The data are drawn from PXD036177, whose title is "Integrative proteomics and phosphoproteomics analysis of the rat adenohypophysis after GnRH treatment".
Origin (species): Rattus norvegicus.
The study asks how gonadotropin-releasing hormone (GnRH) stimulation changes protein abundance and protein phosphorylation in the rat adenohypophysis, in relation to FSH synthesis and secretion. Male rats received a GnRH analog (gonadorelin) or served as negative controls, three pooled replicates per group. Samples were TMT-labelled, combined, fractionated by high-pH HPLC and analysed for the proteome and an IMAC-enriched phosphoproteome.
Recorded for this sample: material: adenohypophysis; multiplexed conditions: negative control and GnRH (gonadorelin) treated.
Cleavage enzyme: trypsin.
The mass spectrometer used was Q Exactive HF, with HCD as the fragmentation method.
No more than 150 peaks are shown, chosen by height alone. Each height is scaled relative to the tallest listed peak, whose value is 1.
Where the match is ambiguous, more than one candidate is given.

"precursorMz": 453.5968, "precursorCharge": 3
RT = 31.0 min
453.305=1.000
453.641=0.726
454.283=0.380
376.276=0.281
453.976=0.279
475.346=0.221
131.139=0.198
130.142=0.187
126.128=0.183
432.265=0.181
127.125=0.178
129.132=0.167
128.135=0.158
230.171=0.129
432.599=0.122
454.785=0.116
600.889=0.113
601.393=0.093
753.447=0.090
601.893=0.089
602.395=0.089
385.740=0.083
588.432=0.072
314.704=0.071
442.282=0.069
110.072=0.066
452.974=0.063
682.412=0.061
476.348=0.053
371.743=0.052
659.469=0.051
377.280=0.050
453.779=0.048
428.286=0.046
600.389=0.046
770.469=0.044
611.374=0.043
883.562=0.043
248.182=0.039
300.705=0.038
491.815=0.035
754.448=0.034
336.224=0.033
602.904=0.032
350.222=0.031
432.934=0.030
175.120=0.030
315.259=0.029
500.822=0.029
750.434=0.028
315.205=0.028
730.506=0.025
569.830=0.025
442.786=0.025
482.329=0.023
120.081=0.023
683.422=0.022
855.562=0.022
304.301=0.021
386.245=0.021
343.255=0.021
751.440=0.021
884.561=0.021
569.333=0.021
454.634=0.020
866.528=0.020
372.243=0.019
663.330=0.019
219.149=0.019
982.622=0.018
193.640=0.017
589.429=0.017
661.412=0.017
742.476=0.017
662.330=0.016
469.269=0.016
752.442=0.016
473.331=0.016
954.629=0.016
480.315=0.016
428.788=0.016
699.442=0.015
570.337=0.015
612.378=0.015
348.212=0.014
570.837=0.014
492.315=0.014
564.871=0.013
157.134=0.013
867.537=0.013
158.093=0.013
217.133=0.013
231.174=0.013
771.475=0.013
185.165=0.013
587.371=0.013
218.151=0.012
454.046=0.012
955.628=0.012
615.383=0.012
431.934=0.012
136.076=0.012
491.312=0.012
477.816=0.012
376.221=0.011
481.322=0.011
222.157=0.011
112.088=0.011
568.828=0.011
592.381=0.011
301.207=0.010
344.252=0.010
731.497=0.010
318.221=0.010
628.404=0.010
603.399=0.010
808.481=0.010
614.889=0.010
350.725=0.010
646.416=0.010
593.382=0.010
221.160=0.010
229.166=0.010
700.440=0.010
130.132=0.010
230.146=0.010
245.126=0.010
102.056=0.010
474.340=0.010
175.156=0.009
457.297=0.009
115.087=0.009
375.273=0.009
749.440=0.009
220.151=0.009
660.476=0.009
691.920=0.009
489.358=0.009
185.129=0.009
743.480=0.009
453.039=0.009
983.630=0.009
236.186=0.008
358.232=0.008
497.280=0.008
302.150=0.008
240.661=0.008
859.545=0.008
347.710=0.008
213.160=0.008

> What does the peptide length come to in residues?
Peptide length = 9 residues.

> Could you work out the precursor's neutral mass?
Neutral mass = 3 × (m/z − 1.00728) = 1357.769 Da.

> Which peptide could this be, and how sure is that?
[+229.1629]-RLEAAEERR
Confidence: 0.85

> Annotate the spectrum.
tag reporter 131.139
tag reporter 130.142
tag reporter 126.128
tag reporter 127.125
tag reporter 129.132
tag reporter 128.135
tag ion 230.171
b5-NH3 753.447
b5++ 385.740
b3++ 314.704
b4-NH3 682.412
b5 770.469
b3-NH3 611.374
b5-NH3 isotope 754.448
b4++ 350.222
y1 175.120
b3++ isotope 315.205
b2-NH3 482.329
b5++ isotope 386.245
b1++ 193.640
a5 742.476
b4 699.442
b3-NH3 isotope 612.378
y1-NH3 158.093
tag ion isotope 231.174
b5 isotope 771.475
Imm-R-NH3 112.088
b3 628.404
b4++ isotope 350.725
b4 isotope 700.440
tag reporter 130.132
Imm-E 102.056
a5 isotope 743.480